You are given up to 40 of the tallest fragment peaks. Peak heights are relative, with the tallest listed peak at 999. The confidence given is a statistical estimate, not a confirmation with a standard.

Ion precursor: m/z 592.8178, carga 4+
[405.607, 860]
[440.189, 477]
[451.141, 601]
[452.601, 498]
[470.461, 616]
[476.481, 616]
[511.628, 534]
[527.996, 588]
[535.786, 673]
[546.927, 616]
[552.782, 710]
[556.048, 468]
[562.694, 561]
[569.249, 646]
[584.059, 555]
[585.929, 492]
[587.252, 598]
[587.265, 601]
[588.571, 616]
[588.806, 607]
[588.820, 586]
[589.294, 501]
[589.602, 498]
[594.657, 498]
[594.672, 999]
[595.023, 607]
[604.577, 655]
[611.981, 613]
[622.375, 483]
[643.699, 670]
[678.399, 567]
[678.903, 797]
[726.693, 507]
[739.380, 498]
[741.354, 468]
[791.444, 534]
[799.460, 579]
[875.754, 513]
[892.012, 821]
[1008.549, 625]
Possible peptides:
1. HTNSFPSLENSVKPRKQRKD 90%
Modifications: none; Calculated mass: 2367.2407 Da; Precursor mass error: +0.6 ppm; Explained intensity: 27%; Bonds covered: 5 of 19; Protein's organism: Mus musculus
Fragment annotation: b4 at 440.189; y11^3+ at 452.601; b5-18 at 569.249; b5 at 587.252; y15^3+ at 594.672; y16^3+ at 643.699; y11^2+ at 678.399; y11^2+ M+1 at 678.903; y13^2+ at 799.460; y17^2+ at 1008.549

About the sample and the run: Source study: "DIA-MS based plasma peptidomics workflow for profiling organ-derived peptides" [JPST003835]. The specimen is from Mus musculus. Conditions of this sample: material: liver; extract: endogenous peptide extract. The experiment did not involve protease digestion of the sample. Instrument for these spectra: timsTOF HT.